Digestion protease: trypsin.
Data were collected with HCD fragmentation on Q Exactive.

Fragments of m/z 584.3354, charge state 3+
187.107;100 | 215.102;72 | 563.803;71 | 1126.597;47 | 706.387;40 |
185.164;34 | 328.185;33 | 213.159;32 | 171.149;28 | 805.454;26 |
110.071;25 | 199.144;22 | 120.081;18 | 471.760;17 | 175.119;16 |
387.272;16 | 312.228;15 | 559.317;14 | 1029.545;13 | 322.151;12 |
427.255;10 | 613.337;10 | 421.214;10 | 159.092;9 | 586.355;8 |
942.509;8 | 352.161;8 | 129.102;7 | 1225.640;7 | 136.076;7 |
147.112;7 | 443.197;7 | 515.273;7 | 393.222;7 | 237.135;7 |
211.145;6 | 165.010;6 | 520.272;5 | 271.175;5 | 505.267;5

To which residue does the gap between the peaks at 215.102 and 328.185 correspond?
The spacing comes out at 113.083. That corresponds to leucine or isoleucine (L/I), residue mass 113.084.

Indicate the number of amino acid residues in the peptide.
16 residues.

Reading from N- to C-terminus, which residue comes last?
R, arginine.

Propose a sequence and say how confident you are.
DVLVVVPSHVFGDVLR
Confidence in the match: 99%
Also possible: none close

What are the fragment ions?
110.071 [immonium H], 120.081 [immonium F], 171.149 [internal VV-CO], 175.119 [y1], 185.164 [internal VL-CO], 187.107 [a2], 199.144 [internal VV], 213.159 [internal VL], 215.102 [b2], 237.135 [internal HV], 271.175 [y2-NH3], 312.228 [internal VLV], 322.151 [internal PSH], 328.185 [b3], 387.272 [y3], 427.255 [b4], 471.760 [y8 2+], 515.273 [y9 2+], 559.317 [y5], 563.803 [y10 2+], 613.337 [y11 2+], 706.387 [y6], 805.454 [y7], 942.509 [y8], 1029.545 [y9], 1126.597 [y10]